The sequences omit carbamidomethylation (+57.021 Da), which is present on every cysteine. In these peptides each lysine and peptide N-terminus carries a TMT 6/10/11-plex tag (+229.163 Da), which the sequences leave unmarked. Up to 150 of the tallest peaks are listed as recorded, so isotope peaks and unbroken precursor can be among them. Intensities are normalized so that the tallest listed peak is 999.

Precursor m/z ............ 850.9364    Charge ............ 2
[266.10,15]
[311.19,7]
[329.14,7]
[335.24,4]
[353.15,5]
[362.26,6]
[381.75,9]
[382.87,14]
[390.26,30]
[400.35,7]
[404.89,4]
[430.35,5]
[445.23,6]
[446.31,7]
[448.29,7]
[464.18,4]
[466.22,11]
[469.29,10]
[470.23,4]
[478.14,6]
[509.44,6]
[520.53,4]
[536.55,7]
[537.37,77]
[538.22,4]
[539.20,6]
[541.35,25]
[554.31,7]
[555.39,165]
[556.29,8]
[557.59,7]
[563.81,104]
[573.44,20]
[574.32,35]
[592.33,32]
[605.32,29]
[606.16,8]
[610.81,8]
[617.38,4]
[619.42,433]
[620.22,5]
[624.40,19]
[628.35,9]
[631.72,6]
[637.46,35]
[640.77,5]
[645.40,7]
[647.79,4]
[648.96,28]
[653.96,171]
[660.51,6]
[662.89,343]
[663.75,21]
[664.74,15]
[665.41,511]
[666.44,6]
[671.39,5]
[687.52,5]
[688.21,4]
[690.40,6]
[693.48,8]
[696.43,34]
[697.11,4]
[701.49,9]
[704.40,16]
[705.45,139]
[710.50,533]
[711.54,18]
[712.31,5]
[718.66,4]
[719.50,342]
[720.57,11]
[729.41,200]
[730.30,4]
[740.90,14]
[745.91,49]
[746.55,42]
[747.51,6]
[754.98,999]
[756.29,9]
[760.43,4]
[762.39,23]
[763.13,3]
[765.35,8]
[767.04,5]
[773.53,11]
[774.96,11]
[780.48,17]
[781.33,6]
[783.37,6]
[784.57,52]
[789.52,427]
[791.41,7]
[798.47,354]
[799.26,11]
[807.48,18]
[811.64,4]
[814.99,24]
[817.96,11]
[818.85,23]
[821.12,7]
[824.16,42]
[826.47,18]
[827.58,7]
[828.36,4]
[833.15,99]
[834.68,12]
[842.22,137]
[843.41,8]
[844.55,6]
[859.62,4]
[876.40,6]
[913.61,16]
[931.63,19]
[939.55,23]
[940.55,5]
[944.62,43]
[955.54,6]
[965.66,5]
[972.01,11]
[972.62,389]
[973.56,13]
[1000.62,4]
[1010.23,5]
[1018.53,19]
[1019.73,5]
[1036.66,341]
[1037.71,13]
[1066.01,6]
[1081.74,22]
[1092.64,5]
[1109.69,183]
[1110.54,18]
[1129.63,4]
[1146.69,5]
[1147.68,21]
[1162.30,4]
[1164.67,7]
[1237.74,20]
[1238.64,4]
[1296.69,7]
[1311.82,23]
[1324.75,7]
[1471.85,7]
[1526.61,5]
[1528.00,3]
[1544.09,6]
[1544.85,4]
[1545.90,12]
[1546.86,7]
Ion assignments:
mz,ion
390.26,b1
537.37,b2
538.22,b2+i
555.39,b7^2
574.32,y6-18
592.33,y6
619.42,b8^2
637.46,a3
653.96,b9-18^2
662.89,b9^2
665.41,b3
666.44,b3+i
719.50,b10^2
729.41,y7
730.30,y7+i
754.98,b11^2
762.39,b4
798.47,b12^2
842.22,parent-18^2
939.55,y9
940.55,y9+i
944.62,a6
972.62,b6
973.56,b6+i
1036.66,y10
1037.71,y10+i
1081.74,a7
1109.69,b7
1110.54,b7+i
1147.68,y11-17
1237.74,b8
1238.64,b8+i
1311.82,y12
Best match: CFQPPIHQSLASS
Match confidence: confident
Other contenders: nothing close
Monoisotopic mass: 1699.8555 Da
Intensity explained: 67%
Bonds covered: 11 of 12
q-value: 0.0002
From protein: Cytoplasmic FMR1-interacting protein 1 (CYFIP1, Q7L576)
Protein positions: 1241-1253
Neutral mass: 1699.858 Da

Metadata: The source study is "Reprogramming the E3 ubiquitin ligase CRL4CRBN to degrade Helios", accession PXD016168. Organism of origin: Homo sapiens. Sample conditions: run type: fraction series; strain: Jurkat; material: cells; health: T-cell acute lymphoblastic leukemia cell line; time: 4 hours; tmt channels: vehicle (DMSO) x3, ALV1 1 µM, ALV2 1 µM; fraction: 19. Proteins were proteolysed with trypsin. Mass spectrometer Orbitrap Fusion Lumos, fragmentation CID. Expect fragment mass errors of up to 0.5 m/z.